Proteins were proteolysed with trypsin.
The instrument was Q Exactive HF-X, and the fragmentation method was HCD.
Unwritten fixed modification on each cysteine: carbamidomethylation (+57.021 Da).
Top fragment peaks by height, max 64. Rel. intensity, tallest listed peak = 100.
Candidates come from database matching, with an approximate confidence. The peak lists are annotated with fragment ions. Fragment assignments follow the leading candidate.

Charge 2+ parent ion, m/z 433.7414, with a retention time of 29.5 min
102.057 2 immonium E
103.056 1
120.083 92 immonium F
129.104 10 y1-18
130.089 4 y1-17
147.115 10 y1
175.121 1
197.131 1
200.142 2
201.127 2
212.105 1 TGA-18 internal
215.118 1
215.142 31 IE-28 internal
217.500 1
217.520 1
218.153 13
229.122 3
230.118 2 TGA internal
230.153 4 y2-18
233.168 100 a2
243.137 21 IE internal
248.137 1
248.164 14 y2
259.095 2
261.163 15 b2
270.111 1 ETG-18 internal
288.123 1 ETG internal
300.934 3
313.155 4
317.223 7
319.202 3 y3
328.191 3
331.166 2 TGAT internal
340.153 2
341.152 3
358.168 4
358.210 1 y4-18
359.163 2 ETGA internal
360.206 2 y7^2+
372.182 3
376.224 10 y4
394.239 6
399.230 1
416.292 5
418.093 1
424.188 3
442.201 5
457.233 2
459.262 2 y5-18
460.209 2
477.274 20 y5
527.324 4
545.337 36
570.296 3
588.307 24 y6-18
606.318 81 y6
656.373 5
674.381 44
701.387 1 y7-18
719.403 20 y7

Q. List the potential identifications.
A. FIETGATK
Confidence in the match: very high
Other possibilities: n/a

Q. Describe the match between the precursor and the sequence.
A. By calculation the m/z is 433.7345, which means an error of +15.8 ppm.

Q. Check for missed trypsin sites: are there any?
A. Missed cleavages: none.

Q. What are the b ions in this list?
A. b2.